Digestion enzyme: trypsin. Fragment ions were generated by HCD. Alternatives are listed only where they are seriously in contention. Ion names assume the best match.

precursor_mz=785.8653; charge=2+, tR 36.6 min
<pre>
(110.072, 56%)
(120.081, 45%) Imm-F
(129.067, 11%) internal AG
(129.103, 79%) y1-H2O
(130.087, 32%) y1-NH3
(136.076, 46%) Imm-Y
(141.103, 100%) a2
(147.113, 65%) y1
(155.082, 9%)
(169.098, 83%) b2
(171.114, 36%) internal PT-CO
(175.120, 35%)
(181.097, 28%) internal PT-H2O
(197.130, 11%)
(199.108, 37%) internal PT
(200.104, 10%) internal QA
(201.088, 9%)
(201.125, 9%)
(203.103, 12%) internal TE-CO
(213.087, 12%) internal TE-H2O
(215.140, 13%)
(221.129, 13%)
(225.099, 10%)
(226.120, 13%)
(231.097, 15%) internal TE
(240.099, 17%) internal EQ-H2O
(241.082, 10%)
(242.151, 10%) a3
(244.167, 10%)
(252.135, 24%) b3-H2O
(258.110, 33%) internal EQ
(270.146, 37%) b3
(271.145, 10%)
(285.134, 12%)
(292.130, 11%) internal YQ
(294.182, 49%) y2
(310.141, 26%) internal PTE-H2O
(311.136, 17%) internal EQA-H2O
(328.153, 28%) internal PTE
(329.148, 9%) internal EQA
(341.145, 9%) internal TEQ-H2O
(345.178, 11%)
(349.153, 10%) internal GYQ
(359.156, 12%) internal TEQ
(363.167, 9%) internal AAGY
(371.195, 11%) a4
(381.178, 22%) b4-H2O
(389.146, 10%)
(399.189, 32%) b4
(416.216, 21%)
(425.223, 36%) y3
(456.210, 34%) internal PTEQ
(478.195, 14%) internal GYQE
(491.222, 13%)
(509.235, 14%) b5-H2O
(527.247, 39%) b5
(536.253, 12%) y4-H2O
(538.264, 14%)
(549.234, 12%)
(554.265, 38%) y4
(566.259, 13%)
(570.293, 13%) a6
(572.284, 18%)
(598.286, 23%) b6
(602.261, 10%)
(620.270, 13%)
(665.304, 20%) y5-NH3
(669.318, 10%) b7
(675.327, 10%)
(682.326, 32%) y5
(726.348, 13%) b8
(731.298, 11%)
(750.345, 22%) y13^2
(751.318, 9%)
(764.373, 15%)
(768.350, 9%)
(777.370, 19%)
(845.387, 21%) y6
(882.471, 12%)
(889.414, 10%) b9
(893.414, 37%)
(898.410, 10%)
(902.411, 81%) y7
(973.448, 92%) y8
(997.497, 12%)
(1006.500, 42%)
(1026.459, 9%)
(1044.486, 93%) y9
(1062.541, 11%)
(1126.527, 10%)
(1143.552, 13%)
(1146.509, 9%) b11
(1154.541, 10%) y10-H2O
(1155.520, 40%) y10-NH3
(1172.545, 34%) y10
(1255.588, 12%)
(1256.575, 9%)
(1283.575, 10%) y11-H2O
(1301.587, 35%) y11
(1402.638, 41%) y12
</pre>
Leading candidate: APTEQAAGYQEMFK
Estimated confidence: 0.99
Other possibilities: nothing close
Mods: none
Precursor error: +1.7 ppm
Intensity explained: 74%
Bond coverage: 13 of 13
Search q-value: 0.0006
Specificity: one end was not made by the enzyme
Stretches of unproven order: none